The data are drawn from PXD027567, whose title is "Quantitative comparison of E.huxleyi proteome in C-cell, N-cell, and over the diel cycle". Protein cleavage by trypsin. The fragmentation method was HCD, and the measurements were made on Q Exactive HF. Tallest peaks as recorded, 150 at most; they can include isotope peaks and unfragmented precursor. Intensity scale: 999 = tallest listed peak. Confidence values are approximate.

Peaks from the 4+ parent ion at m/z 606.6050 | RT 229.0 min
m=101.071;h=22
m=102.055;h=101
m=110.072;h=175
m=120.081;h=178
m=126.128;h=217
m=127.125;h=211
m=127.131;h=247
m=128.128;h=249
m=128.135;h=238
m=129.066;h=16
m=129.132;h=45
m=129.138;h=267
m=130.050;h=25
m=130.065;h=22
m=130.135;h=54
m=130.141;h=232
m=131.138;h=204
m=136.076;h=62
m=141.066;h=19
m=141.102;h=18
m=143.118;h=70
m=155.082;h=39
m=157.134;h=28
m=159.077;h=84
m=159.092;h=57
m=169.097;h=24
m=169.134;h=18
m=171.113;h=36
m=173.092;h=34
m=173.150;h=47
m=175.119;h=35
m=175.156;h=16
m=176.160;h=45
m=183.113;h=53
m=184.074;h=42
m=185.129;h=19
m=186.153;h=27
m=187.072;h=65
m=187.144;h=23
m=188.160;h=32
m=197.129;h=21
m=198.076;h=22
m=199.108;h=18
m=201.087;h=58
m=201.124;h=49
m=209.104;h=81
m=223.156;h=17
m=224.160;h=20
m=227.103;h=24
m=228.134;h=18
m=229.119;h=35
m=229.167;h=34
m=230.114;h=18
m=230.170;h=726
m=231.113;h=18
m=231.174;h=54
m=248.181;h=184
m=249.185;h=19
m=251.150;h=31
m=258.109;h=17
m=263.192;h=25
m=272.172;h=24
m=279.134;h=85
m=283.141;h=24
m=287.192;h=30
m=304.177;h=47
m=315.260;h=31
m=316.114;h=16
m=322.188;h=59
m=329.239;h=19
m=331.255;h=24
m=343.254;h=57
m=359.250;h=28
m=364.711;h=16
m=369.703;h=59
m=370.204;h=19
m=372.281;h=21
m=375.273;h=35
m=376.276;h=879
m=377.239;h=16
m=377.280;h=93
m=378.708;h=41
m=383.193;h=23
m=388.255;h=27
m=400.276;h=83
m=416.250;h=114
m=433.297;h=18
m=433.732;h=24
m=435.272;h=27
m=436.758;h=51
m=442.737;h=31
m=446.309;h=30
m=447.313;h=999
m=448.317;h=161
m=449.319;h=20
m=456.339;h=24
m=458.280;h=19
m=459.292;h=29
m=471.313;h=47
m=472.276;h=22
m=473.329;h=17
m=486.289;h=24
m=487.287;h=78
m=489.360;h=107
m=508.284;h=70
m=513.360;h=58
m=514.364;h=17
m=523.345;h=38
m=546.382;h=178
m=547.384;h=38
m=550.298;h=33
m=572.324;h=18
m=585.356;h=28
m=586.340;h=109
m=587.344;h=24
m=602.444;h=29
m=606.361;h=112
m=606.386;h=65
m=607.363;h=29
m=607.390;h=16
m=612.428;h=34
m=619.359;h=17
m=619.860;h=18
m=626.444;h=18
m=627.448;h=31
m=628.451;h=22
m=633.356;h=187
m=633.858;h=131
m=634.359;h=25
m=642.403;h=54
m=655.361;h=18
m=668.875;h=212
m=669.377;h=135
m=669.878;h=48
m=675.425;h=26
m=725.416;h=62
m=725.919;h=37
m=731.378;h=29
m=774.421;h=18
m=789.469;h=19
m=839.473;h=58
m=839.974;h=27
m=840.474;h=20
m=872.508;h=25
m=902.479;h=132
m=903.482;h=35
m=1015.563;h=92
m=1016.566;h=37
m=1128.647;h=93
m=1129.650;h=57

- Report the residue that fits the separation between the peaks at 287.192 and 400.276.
  The distance between the peaks is 113.084, which fits the residue mass of leucine or isoleucine (L/I), 113.084.

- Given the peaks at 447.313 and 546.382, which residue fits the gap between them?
  The two peaks differ by 99.069; this matches valine (V), residue mass 99.068.

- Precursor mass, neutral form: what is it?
  (m/z − 1.00728) × 4 = 2422.391 Da.

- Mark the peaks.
  376.276: y1 | 447.313: y2 | 224.160: y2++ | 546.382: y3 | 675.425: y4 | 287.192: b1 | 400.276: b2 | 471.313: b3 | 586.340: b4 | 774.421: b6 | 902.479: b7 | 1015.563: b8 | 1128.647: b9 | 633.356: b10++ | 668.875: b11++ | 725.416: b12++ | 839.473: b14++ | 359.250: y1-NH3 | 655.361: b5-H2O | 372.281: a2 | 143.118: int. VA-CO | 157.134: int. LA-CO | 159.077: int. AD-CO | 171.113: int. VA | 173.092: int. AE-CO | 185.129: int. LA | 187.072: int. AD | 201.087: int. AE | 201.124: int. ID-CO | 209.104: int. HA | 223.156: int. IH-CO | 229.119: int. ID | 230.114: int. TQ | 251.150: int. IH | 316.114: int. DAE | 322.188: int. IHA | 435.272: int. IIHA | 101.071: immonium Q | 102.055: immonium E | 110.072: immonium H | 230.170: intact tag | 126.128: tag reporter | 127.125: tag reporter | 127.131: tag reporter | 128.128: tag reporter | 128.135: tag reporter | 129.132: tag reporter | 129.138: tag reporter | 130.135: tag reporter | 130.141: tag reporter | 131.138: tag reporter | 231.174: intact tag M+1 | 377.280: y1 M+1 | 448.317: y2 M+1 | 449.319: y2 M+2 | 547.384: y3 M+1 | 587.344: b4 M+1 | 633.858: b10++ M+1 | 634.359: b10++ M+2 | 669.377: b11++ M+1 | 669.878: b11++ M+2 | 725.919: b12++ M+1 | 839.974: b14++ M+1 | 840.474: b14++ M+2 | 903.482: b7 M+1 | 1016.566: b8 M+1 | 1129.650: b9 M+1

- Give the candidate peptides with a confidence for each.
  (tmt)-GLADSTQIIHALIDAEVAK(tmt)
Estimated confidence: 0.99

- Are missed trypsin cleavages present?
  None.

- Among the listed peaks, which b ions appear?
  b1, b2, b3, b4, b6, b7, b8, b9, b10, b11, b12 and b14.

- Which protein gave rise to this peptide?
  Phospholipase/carboxylesterase/thioesterase domain-containing protein (EHUX00137_LOCUS3790, A0A7S3W0A6), residues 86 to 104; number of other genes with the same peptide: 1.

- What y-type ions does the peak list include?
  y1, y2, y3 and y4.